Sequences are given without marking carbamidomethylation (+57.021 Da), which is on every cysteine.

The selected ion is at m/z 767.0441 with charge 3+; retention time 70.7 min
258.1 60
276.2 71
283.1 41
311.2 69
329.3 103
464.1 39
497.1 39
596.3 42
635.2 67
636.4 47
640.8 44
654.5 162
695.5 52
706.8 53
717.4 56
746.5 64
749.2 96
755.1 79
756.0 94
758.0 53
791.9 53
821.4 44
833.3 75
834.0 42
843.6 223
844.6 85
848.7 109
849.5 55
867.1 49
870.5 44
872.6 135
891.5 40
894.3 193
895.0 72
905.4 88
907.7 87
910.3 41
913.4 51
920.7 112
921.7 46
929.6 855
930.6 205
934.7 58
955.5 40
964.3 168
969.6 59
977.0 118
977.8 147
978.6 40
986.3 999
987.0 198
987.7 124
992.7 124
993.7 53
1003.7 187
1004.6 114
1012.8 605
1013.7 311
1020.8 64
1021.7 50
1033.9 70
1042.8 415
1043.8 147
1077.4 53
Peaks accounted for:
986.3 y18++
929.6 y17++
1012.8 b19++
1042.8 y19++
843.6 y15++
894.3 y16++
1003.7 b19-H2O++
654.5 b13++
872.6 b17-H2O++
992.7 y8
977.0 y18-H2O++
329.3 b3
276.2 y2
311.2 b3-H2O
635.2 y5
258.1 y2-H2O
993.7 y8 isotope
596.3 b6-H2O
Putative peptide: NTIIATGSEPTALPFLPFDEK with a calcium ion in place of two protons (+37.947 Da); the site is not settled, fairly confident
From protein: Dihydrolipoyl dehydrogenase (Q04933)
Protein positions: 148-168
Organism: Trypanosoma brucei

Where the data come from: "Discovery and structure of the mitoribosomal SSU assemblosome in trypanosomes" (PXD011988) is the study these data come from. Sample organism: Trypanosoma brucei brucei TREU927. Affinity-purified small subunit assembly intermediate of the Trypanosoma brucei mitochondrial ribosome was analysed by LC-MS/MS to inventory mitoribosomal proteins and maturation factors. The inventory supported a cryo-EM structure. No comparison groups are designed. The sample: strain: TREU927; material: affinity-purified mitoribosomal small subunit assembly intermediate. Cleavage enzyme: trypsin. Mass spectrometer: LTQ Orbitrap Elite. Low-resolution MS/MS; allow 0.5 m/z on fragment masses.